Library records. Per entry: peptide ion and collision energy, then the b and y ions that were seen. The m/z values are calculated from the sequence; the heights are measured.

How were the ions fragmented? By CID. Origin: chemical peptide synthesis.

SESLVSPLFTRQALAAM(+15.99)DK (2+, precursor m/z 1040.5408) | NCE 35
304.114 3 b3
409.175 19 y3
417.198 9 b4
480.212 32 y4
510.269 1 y9^2
516.266 11 b5
551.249 28 y5
603.298 9 b6
609.330 2 b11^2
634.327 3 y11^2
664.333 17 y6
673.359 1 b12^2
690.869 2 y12^2
700.351 4 b7
708.878 5 b13^2
735.371 11 y7
739.395 35 y13^2
765.420 2 b14^2
782.911 56 y14^2
800.938 20 b15^2
813.435 6 b8
832.445 12 y15^2
836.457 12 b16^2
863.429 7 y8
888.987 11 y16^2
909.975 2 b17^2
932.503 100 y17^2
960.504 5 b9
967.488 19 b18^2
1019.530 15 y9
1061.551 3 b10
1120.578 21 y10
1217.652 19 b11
1267.646 30 y11
1345.711 20 b12
1380.730 4 y12
1416.748 38 b13
1477.783 73 y13
1529.832 82 b14
1564.815 65 y14
1600.869 67 b15
1663.884 8 y15
1671.906 55 b16
1776.968 1 y16
1818.942 8 b17
1864.000 1 y17
1933.969 6 b18

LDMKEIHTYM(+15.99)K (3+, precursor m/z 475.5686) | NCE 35
147.113 1 y1
229.109 16 y3^2
229.118 16 b2
279.633 1 y4^2
294.148 2 y2
309.152 1 b5^2
348.163 5 y5^2
360.159 1 b3
365.694 1 b6^2
404.705 48 y6^2
434.223 14 b7^2
457.212 8 y3
469.226 3 y7^2
484.747 2 b8^2
488.254 4 b4
533.273 17 y8^2
558.259 26 y4
566.279 1 b9^2
598.794 100 y9^2
617.296 25 b5
639.797 9 b10^2
656.307 46 y10^2
695.318 4 y5
730.380 3 b6
808.402 1 y6
867.439 1 b7
937.445 3 y7
968.487 1 b8
1065.540 1 y8
1131.550 1 b9

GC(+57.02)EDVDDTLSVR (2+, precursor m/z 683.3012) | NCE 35
218.059 7 b2
274.187 6 y2
347.102 8 b3
361.219 40 y3
403.206 1 y7^2
462.129 10 b4
474.303 18 y4
510.254 1 y9^2
561.197 50 b5
574.775 4 y10^2
575.351 21 y5
654.790 14 y11^2
676.224 5 b6
690.378 15 y6
791.251 8 b7
805.405 100 y7
892.299 9 b8
904.473 21 y8
1005.383 24 b9
1019.500 34 y9
1092.415 8 b10
1148.543 33 y10
1191.483 6 b11
1308.574 1 y11

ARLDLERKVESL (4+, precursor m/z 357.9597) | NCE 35
114.576 1 b2^2
132.102 4 y1
171.118 1 b3^2
219.134 1 y2
228.146 25 b2
228.632 25 b4^2
244.485 1 y6^3
285.174 4 b5^2
285.500 4 b7^3
288.174 1 y5^2
325.194 63 y8^3
328.198 1 b8^3
341.230 8 b3
348.177 1 y3
349.695 6 b6^2
361.221 1 b9^3
366.224 1 y6^2
401.231 14 y10^3
404.235 1 b10^3
427.746 91 b7^2
430.745 17 y7^2
433.246 100 b11^3
447.245 1 y4
453.265 8 y11^3
456.257 23 b4
487.287 38 y8^2
491.793 1 b8^2
541.327 1 b9^2
544.801 8 y9^2
569.341 1 b5
601.343 5 y10^2
605.849 1 b10^2
698.383 1 b6
731.441 1 y6

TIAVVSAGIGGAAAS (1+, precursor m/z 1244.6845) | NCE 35
376.183 1 y5
385.245 1 b4
433.204 1 y6
484.313 1 b5
546.288 1 y7
571.345 1 b6
603.310 5 y8
642.382 2 b7
674.347 5 y9
699.404 4 b8
761.379 12 y10
812.488 13 b9
860.447 4 y11
869.509 5 b10
926.531 8 b11
959.516 3 y12
997.568 22 b12
1030.553 3 y13
1068.605 42 b13
1139.642 100 b14
1143.637 1 y14

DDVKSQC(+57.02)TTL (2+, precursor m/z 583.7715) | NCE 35
231.061 13 b2
233.150 34 y2
273.132 1 b5^2
330.130 38 b3
334.197 16 y3
337.161 1 b6^2
417.177 3 b7^2
419.210 1 y7^2
458.225 38 b4
467.700 9 b8^2
494.228 71 y4
518.224 100 b9^2
526.258 10 y9^2
545.257 12 b5
622.286 10 y5
673.315 83 b6
709.319 77 y6
833.346 53 b7
837.413 97 y7
934.393 81 b8
936.482 25 y8
1035.441 29 b9
1051.509 1 y9

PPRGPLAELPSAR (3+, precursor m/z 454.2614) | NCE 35
175.119 1 y1
176.111 1 b3^2
195.113 1 b2
204.621 1 b4^2
215.624 17 y4^2
246.156 1 y2
253.148 1 b5^2
272.166 5 y5^2
309.690 7 b6^2
333.188 6 y3
336.687 1 y6^2
345.208 16 b7^2
351.214 2 b3
408.235 1 b4
409.730 67 b8^2
428.748 1 y8^2
430.241 100 y4
466.272 68 b9^2
477.274 1 y9^2
505.288 1 b5
505.785 1 y10^2
514.798 1 b10^2
543.325 13 y5
558.314 1 b11^2
583.836 1 y11^2
593.833 1 b12^2
618.372 5 b6
632.362 20 y12^2
672.367 7 y6
689.409 6 b7
743.405 3 y7
818.452 16 b8
856.489 1 y8
931.536 6 b9
1010.563 1 y10

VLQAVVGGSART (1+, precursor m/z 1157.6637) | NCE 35
341.218 5 b3
347.204 2 y3
412.255 15 b4
434.236 2 y4
491.257 4 y5
511.324 24 b5
548.279 6 y6
610.392 10 b6
647.347 4 y7
667.414 5 b7
724.435 6 b8
746.416 5 y8
811.467 4 b9
817.453 11 y9
882.504 3 b10
945.511 7 y10
1038.605 100 b11
1058.595 4 y11

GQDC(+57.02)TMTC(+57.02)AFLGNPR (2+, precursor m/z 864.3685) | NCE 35
272.172 36 y2
301.114 2 b3
386.215 25 y3
443.236 100 y4
461.145 4 b4
518.256 2 y9^2
556.320 79 y5
562.193 6 b5
634.300 5 y11^2
693.233 17 b6
703.389 60 y6
714.315 16 y12^2
771.829 13 y13^2
774.426 44 y7
794.281 14 b7
934.456 66 y8
954.311 15 b8
1025.349 21 b9
1035.504 81 y9
1166.545 42 y10
1172.417 32 b10
1267.592 50 y11
1285.501 64 b11
1342.522 19 b12
1427.623 9 y12
1456.565 49 b13
1542.650 8 y13
1553.618 4 b14

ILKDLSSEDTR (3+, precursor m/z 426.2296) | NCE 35
138.587 1 y2^2
175.119 4 y1
178.139 1 b3^2
196.100 1 y3^2
227.175 25 b2
260.622 2 y4^2
276.167 59 y2
292.194 3 b5^2
304.138 30 y5^2
335.710 14 b6^2
347.654 8 y6^2
355.270 1 b3
379.226 4 b7^2
391.194 43 y3
404.196 1 y7^2
443.748 13 b8^2
461.709 1 y8^2
470.297 2 b4
501.261 29 b9^2
520.236 23 y4
525.757 100 y9^2
551.785 1 b10^2
582.299 76 y10^2
583.381 21 b5
607.268 30 y5
670.413 19 b6
694.300 2 y6
757.445 3 b7
807.384 1 y7
886.488 1 b8
922.411 1 y8
1001.515 1 b9

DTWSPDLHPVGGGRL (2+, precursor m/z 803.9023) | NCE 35
288.203 1 y2
328.198 1 y7^2
345.224 2 y3
396.727 2 y8^2
402.246 4 y4
403.161 3 b3
453.269 3 y9^2
459.267 12 y5
476.712 1 b8^2
490.193 9 b4
510.783 2 y10^2
525.238 2 b9^2
558.336 5 y6
559.309 24 y11^2
587.246 3 b5
602.825 23 y12^2
603.283 23 b11^2
655.389 100 y7
660.304 2 b13^2
695.865 20 y13^2
702.273 6 b6
738.355 36 b14^2
746.389 60 y14^2
792.448 23 y8
815.357 3 b7
905.532 32 y9
952.416 40 b8
1020.559 7 y10
1049.469 2 b9
1117.611 44 y11
1148.537 10 b10
1204.643 12 y12
1205.559 7 b11
1262.580 3 b12
1319.601 1 b13
1390.723 1 y13
1475.703 1 b14

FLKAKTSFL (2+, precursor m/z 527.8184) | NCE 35
261.160 17 b2
279.170 10 y2
298.176 3 y5^2
345.221 1 b6^2
366.202 2 y3
389.255 31 b3
397.742 90 y7^2
454.284 25 y8^2
460.292 16 b4
462.271 59 b8^2
467.250 6 y4
588.387 8 b5
595.345 20 y5
666.382 72 y6
689.434 5 b6
776.466 20 b7
794.477 100 y7
907.561 3 y8
923.535 18 b8